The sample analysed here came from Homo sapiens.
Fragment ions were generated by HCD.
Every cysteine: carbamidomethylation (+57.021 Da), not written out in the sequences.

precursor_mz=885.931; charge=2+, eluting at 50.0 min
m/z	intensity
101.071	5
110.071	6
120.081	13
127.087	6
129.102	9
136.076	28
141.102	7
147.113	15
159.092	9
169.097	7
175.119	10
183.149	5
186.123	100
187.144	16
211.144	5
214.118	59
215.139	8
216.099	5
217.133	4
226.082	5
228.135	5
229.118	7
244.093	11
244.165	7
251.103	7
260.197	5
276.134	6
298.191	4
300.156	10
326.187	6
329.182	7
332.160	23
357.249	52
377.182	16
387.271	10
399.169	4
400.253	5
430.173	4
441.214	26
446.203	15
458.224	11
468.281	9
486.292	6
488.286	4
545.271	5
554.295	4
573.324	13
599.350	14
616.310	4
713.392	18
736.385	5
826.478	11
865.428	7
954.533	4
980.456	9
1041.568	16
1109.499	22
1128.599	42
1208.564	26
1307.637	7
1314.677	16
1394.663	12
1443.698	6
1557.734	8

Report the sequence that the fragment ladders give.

The precursor's neutral mass is 1769.847 Da, given m/z 885.931 and charge 2+.

y series, read from the C-terminus, beginning at water plus a proton (19.018):
y1 147.113: +128.095 = K
y2 260.197: +113.084 = L/I
y3 357.249: +97.052 = P
y4 486.292: +129.043 = E
y5 573.324: +87.032 = S
y6 736.385: +163.061 = Y
y7 865.428: +129.043 = E
y8 980.456: +115.028 = D
y9 1109.499: +129.043 = E
y10 1208.564: +99.065 = V
y11 1307.637: +99.073 = V
y12 1394.663: +87.026 = S
y13 1557.734: +163.071 = Y
Delta mass, final y ion to intact peptide (MH+): 213.12 = a gap (could be G + R, or N + V, in either order)

b series, reading in from the N-terminus, initial value a proton (1.007):
b2 214.118: +213.111 = a gap (could be G + R, or N + V, in either order)
b3 377.182: +163.064 = Y

The steps fix [213.111]YSVVEDEYSEPLK, where a mass stands for residues that they leave open. L = Leu or Ile.

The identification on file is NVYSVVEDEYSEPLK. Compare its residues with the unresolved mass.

- NV: calculated 213.111, observed 213.111
Peptide mass: 1769.836 Da (calculated).

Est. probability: 0.99
Ions assigned: 147.113 [y1], 260.197 [y2], 357.249 [y3], 486.292 [y4], 573.324 [y5], 736.385 [y6], 865.428 [y7], 980.456 [y8], 1109.499 [y9], 1208.564 [y10], 1307.637 [y11], 1394.663 [y12], 1557.734 [y13], 214.118 [b2], 377.182 [b3], 129.102 [y1-H2O], 468.281 [y4-H2O], 446.203 [b4-H2O], 545.271 [b5-H2O], 186.123 [a2], 183.149 [int. PL-CO], 211.144 [int. PL], 229.118 [int. VE], 251.103 [int. YS], 136.076 [Imm-Y]